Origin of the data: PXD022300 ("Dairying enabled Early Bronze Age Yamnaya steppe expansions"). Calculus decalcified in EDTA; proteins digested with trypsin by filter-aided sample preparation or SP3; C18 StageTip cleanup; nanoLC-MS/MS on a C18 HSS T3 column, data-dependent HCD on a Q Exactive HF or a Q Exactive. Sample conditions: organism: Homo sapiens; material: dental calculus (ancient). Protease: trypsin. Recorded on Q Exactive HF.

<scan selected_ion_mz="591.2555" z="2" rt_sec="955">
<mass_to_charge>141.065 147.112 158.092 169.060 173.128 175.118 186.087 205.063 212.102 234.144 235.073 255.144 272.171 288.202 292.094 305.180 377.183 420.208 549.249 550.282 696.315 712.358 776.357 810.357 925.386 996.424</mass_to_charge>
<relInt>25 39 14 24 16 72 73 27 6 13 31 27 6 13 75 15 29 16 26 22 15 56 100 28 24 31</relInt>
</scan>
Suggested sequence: ANADNFEDASK
Reliability: near certain
Other candidates: nothing close
Mods: none
Monoisotopic mass: 1180.4996 Da
Cleavages seen: 9 of 10
Stretches of unproven order: A1-N2
Peak labels: y1 at 147.112, a2 at 158.092, b2-17 at 169.060, b2 at 186.087, y2 at 234.144, y3 at 305.180, y4 at 420.208, y5 at 549.249, y6 at 696.315, y7 at 810.357, y8 at 925.386, y9 at 996.424